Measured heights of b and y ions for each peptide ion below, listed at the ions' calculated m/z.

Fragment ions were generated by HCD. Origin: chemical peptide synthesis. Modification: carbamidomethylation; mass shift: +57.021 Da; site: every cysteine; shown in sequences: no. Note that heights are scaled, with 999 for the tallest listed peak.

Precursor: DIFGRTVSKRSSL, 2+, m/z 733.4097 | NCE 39
132.102	166	y1+
219.134	133	y2+
229.118	699	b2+
376.187	67	b3+
462.267	200	y4+
545.820	100	y10++
580.830	300	b10++
589.309	200	b5+
590.362	100	y5+
619.354	833	y11++
667.862	333	b12++
675.896	999	y12++
690.357	100	b6+
776.462	400	y7+
789.425	100	b7+
876.457	100	b8+
877.510	500	y8+
1004.552	300	b9+

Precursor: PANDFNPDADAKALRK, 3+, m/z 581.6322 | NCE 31
147.113	90	y1+
169.097	669	b2+
244.171	40	y4++
283.140	240	b3+
303.214	70	y2+
308.219	90	y5++
343.737	470	y6++
398.167	420	b4+
401.251	90	y7++
416.298	120	y3+
436.769	430	y8++
487.335	569	y4+
494.283	60	y9++
542.809	999	y10++
545.235	140	b5+
599.831	380	y11++
615.430	230	y5+
659.278	310	b6+
673.365	390	y12++
686.467	290	y6+
730.878	240	y13++
787.900	649	y14++
801.494	200	y7+
823.418	509	y15++
871.358	70	b8+
872.531	190	y8+
942.395	10	b9+
987.558	80	y9+
1057.422	60	b10+
1084.611	500	y10+
1198.654	90	y11+
1345.722	20	y12+

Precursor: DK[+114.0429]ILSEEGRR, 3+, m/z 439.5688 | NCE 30
175.119	30	y1+
194.624	40	y3++
259.146	40	y4++
358.172	30	b2+
367.183	130	y6++
388.242	10	y3+
423.725	549	y7++
471.256	40	b3+
480.267	999	y8++
601.336	30	y9++
733.359	20	y6+

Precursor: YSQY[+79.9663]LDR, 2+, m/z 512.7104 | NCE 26
175.119	160	y1+
251.103	320	b2+
290.146	130	y2+
387.663	340	y5++
403.230	190	y3+
431.179	529	y6++
622.191	60	b4+
646.260	619	y4+
774.318	599	y5+
850.302	20	b6+
861.350	999	y6+

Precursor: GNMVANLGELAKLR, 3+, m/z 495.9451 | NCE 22
172.072	160	b2+
303.112	120	b3+
393.745	30	y7++
402.181	40	b4+
450.287	20	y8++
507.309	110	y9++
542.827	999	y10++
592.362	569	y11++
657.882	360	y12++
786.483	30	y7+

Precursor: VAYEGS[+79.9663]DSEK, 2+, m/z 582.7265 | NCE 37
147.113	669	y1+
171.113	999	b2+
276.155	110	y2+
334.176	90	b3+
363.187	789	y3+
478.214	220	y4+
497.674	90	y8++
520.240	290	b5+
702.234	130	y6+
831.277	110	y7+
994.340	140	y8+
1065.377	140	y9+

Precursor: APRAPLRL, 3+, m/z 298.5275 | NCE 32
132.102	80	y1+
163.103	60	b3++
169.097	60	b2+
249.674	90	y4++
288.203	509	y2+
325.198	519	b3+
363.243	270	y6++
396.235	110	b4+
401.287	450	y3+
411.769	999	y7++
498.340	490	y4+
569.377	460	y5+

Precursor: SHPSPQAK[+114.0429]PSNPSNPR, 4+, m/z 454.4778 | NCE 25
175.119	40	y1+
225.098	599	b2+
253.622	50	b5++
272.172	260	y2+
285.653	999	y5++
317.651	230	b6++
322.151	20	b3+
342.675	20	y6++
353.169	100	b7++
386.215	649	y3+
409.183	480	b4+
434.717	500	y8++
469.576	10	y12+++
473.247	430	y4+
474.238	260	b8++
477.232	10	b13+++
506.236	90	b5+
522.765	20	b9++
530.938	30	y14+++
555.786	220	y9++
566.281	120	b10++
570.299	999	y5+
591.305	200	y10++
623.302	380	b11++
634.294	240	b6+
655.334	20	y11++
684.342	80	y6+
703.860	20	y12++
705.331	250	b7+
771.374	60	y7+
772.366	20	b14++
868.427	360	y8+
947.469	100	b8+

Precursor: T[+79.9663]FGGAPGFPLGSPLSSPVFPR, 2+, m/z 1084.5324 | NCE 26
272.172	70	y2+
419.240	40	y3+
514.170	20	b5+
615.361	80	y5+
677.380	90	y13++
702.393	40	y6+
750.914	40	y14++
789.425	40	y7+
815.312	30	b8+
827.951	999	y16++
863.470	90	y17++
891.981	110	y18++
920.491	30	y19++
994.025	20	y20++
999.562	160	y9+
1086.594	70	y10+
1143.616	130	y11+
1256.700	20	y12+
1353.753	480	y13+
1500.821	50	y14+
1557.842	20	y15+
1654.895	90	y16+

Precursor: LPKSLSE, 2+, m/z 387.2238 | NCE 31
148.060	320	y1+
211.144	30	b2+
235.092	170	y2+
330.682	839	y6++
339.239	20	b3+
426.271	130	b4+
435.209	30	y4+
539.355	30	b5+
563.304	210	y5+
626.387	70	b6+
660.356	999	y6+

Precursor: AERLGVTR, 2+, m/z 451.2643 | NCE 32
175.119	999	y1+
201.087	280	b2+
273.174	40	y5++
276.167	130	y2+
351.224	689	y6++
357.188	250	b3+
364.208	40	b7++
375.235	70	y3+
415.746	70	y7++
432.257	679	y4+
470.272	30	b4+
527.294	200	b5+
545.341	779	y5+
626.362	450	b6+
727.410	260	b7+

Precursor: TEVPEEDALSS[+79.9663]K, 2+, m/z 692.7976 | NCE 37
147.113	50	y1+
231.098	999	b2+
314.111	10	y2+
330.166	200	b3+
401.143	10	y3+
585.264	20	y5+
700.291	20	y6+
829.334	20	y7+
1055.429	60	y9+

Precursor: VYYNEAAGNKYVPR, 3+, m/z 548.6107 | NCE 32
175.119	70	y1+
263.139	240	b2+
272.172	330	y2+
371.240	120	y3+
417.235	40	y7++
452.754	80	y8++
488.272	190	y9++
534.303	160	y4+
552.793	200	y10++
609.815	470	y11++
662.398	60	y5+
691.347	999	y12++
772.878	310	y13++
776.441	40	y6+
833.463	240	y7+
904.500	220	y8+
975.537	160	y9+
1104.580	80	y10+
1110.521	20	b10+
1218.623	40	y11+

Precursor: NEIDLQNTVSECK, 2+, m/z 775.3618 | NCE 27
147.113	40	y1+
244.093	999	b2+
307.143	220	y2+
357.177	440	b3+
436.186	100	y3+
472.204	320	b4+
483.221	10	y8++
523.218	500	y4+
539.763	30	y9++
585.288	90	b5+
622.286	130	y5+
653.819	100	y11++
713.346	50	b6+
723.334	170	y6+
827.389	20	b7+
837.377	390	y7+
928.437	20	b8+
965.436	350	y8+
1027.505	20	b9+
1078.520	240	y9+
1193.547	709	y10+
1306.631	320	y11+